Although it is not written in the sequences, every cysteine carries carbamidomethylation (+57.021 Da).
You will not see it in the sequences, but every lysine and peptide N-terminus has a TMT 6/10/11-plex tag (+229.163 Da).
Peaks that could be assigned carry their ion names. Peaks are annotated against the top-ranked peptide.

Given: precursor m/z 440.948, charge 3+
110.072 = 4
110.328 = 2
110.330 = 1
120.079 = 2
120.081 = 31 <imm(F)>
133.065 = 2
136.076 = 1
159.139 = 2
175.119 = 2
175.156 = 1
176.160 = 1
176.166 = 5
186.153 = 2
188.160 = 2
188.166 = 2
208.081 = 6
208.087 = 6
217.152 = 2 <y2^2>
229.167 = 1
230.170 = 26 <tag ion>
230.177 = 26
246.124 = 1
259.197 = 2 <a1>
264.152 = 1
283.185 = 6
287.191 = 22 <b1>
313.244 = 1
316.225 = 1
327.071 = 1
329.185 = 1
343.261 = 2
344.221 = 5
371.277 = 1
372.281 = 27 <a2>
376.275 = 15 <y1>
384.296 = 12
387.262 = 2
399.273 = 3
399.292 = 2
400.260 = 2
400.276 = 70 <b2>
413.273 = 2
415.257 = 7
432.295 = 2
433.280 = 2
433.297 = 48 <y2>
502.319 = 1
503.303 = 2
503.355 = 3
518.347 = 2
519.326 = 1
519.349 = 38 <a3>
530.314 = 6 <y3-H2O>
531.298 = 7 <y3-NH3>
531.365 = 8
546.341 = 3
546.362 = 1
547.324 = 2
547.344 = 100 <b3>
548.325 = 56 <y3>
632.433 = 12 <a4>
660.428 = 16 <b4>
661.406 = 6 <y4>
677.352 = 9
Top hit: GLFIIDGK
Match confidence: high, 99%
Competing matches: none found
Calculated monoisotopic mass: 1319.8219 Da
Matched intensity: 76%
Protein match: Peroxiredoxin-2 (PRDX2, P32119)
Taxon: Homo sapiens
Order not fixed by the main ion series: none

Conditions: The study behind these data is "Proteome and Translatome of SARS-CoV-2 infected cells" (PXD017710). The sample was sourced from Homo sapiens. The sample: run type: fraction series; material: cells; fraction: 7. Digestion of the proteins employed trypsin. Fragmentation was carried out by HCD, with Q Exactive HF as the instrument.